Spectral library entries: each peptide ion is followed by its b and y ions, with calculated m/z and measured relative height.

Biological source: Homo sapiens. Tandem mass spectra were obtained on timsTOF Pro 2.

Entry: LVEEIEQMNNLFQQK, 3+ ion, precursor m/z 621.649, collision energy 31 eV
-----
- 1150.567 / 589 y9
- 972.471 / 405 b8
- 841.430 / 470 b7
- 777.425 / 482 y6
- 663.382 / 1000 y5
- 584.329 / 518 b5
- 550.298 / 179 y4
- 471.245 / 744 b4
- 403.230 / 143 y3
-----

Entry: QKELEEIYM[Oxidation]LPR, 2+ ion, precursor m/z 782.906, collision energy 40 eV
-----
- 1308.650 / 230 y10
- 1293.640 / 527 b10
- 1179.608 / 297 y9
- 1066.524 / 485 y8
- 1033.520 / 456 b8
- 937.481 / 485 y7
- 870.457 / 305 b7
- 757.373 / 276 b6
- 695.354 / 397 y5
- 532.291 / 1000 y4
- 386.203 / 624 b3
- 385.256 / 293 y3
- 272.172 / 598 y2
-----

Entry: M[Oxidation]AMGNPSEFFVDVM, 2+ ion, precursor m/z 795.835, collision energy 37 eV
-----
- 1128.449 / 841 b10
- 981.380 / 606 b9
- 886.401 / 153 y7
- 834.312 / 606 b8
- 757.359 / 665 y6
- 705.269 / 488 b7
- 521.185 / 1000 b5
- 364.154 / 171 y3
- 249.127 / 988 y2
-----

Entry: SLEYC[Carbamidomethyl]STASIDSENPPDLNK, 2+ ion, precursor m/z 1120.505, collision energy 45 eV
-----
- 1557.637 / 189 b14
- 1399.670 / 533 y13
- 1328.633 / 515 y12
- 1314.552 / 674 b12
- 1241.601 / 479 y11
- 1128.517 / 379 y10
- 1112.493 / 970 b10
- 1013.490 / 485 y9
- 912.377 / 302 b8
- 797.415 / 586 y7
- 740.292 / 574 b6
- 683.372 / 1000 y6
- 653.260 / 716 b5
- 586.320 / 852 y5
- 493.229 / 746 b4
- 261.156 / 947 y2
-----

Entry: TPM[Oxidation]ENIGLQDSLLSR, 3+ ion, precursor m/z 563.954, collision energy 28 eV
-----
- 1115.504 / 149 b10
- 1000.477 / 179 b9
- 931.521 / 313 y8
- 872.418 / 294 b8
- 818.437 / 529 y7
- 759.334 / 464 b7
- 702.313 / 184 b6
- 690.378 / 639 y6
- 589.229 / 287 b5
- 575.351 / 1000 y5
- 551.317 / 453 y10++
- 488.319 / 310 y4
- 466.264 / 382 y8++
- 375.235 / 317 y3
-----

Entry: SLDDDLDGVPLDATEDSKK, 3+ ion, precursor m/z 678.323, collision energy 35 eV
-----
- 1374.675 / 65 y13
- 1259.648 / 61 y12
- 1202.626 / 19 y11
- 1140.542 / 45 b11
- 1103.558 / 613 y10
- 1027.458 / 49 b10
- 1006.505 / 170 y9
- 973.465 / 36 y18++
- 930.405 / 130 b9
- 916.923 / 389 y17++
- 893.421 / 555 y8
- 859.410 / 152 y16++
- 831.337 / 235 b8
- 801.896 / 50 y15++
- 778.394 / 243 y7
- 774.315 / 107 b7
- 744.383 / 191 y14++
- 707.357 / 461 y6
- 687.841 / 79 y13++
- 659.288 / 186 b6
- 630.328 / 211 y12++
- 606.309 / 81 y5
- 601.817 / 61 y11++
- 552.283 / 1000 y10++
- 546.204 / 231 b5
- 503.756 / 47 y9++
- 477.267 / 145 y4
- 447.214 / 72 y8++
- 431.177 / 217 b4
- 389.701 / 58 y7++
- 362.240 / 45 y3
- 316.150 / 235 b3
- 201.123 / 40 b2
-----

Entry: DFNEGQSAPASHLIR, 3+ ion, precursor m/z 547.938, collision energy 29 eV
-----
- 1136.617 / 325 y11
- 951.537 / 520 y9
- 864.505 / 870 y8
- 793.468 / 1000 y7
- 696.415 / 625 y6
- 690.355 / 660 y13++
- 633.333 / 850 y12++
- 625.378 / 900 y5
- 568.812 / 855 y11++
- 540.301 / 585 y10++
- 538.346 / 645 y4
- 506.188 / 575 b4
- 476.272 / 775 y9++
- 432.756 / 955 y8++
- 397.238 / 450 y7++
- 377.146 / 680 b3
- 263.103 / 650 b2
-----

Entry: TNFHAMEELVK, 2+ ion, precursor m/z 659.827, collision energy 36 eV
-----
- 1103.555 / 710 y9
- 1073.472 / 924 b9
- 960.388 / 365 b8
- 956.487 / 524 y8
- 831.345 / 648 b7
- 819.428 / 407 y7
- 748.391 / 917 y6
- 702.303 / 441 b6
- 617.350 / 662 y5
- 571.262 / 807 b5
- 488.308 / 593 y4
- 246.181 / 1000 y2
-----

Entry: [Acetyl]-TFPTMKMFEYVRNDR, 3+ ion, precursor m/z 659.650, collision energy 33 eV
-----
- 1155.521 / 419 b9
- 844.402 / 1000 b13++
- 822.422 / 319 y6
- 659.796 / 633 b10++
- 659.358 / 642 y5
- 578.264 / 895 b9++
- 560.290 / 511 y4
- 476.236 / 825 y7++
- 411.714 / 882 y6++
-----

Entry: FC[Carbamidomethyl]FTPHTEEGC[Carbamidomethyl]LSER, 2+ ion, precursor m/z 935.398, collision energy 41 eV
-----
- 1415.622 / 311 y12
- 1314.574 / 515 y11
- 1217.521 / 183 y10
- 1080.463 / 566 y9
- 891.382 / 545 b7
- 850.372 / 383 y7
- 790.334 / 311 b6
- 556.222 / 1000 b4
- 455.175 / 579 b3
-----

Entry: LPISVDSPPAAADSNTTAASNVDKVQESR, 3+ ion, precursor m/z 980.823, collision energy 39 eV
-----
- 1365.662 / 443 y27++
- 1265.604 / 281 y25++
- 1232.623 / 438 y11
- 1216.070 / 292 y24++
- 1115.041 / 622 y22++
- 1066.514 / 541 y21++
- 982.469 / 627 y19++
- 946.951 / 697 y18++
- 853.919 / 924 y16++
- 810.403 / 1000 y15++
- 809.440 / 687 b8
- 746.416 / 757 y6
- 712.388 / 665 b7
- 625.356 / 535 b6
- 618.321 / 400 y5
- 581.297 / 957 y10++
- 519.252 / 870 y4
- 510.329 / 697 b5
- 391.194 / 794 y3
- 324.228 / 514 b3
- 262.151 / 546 y2
-----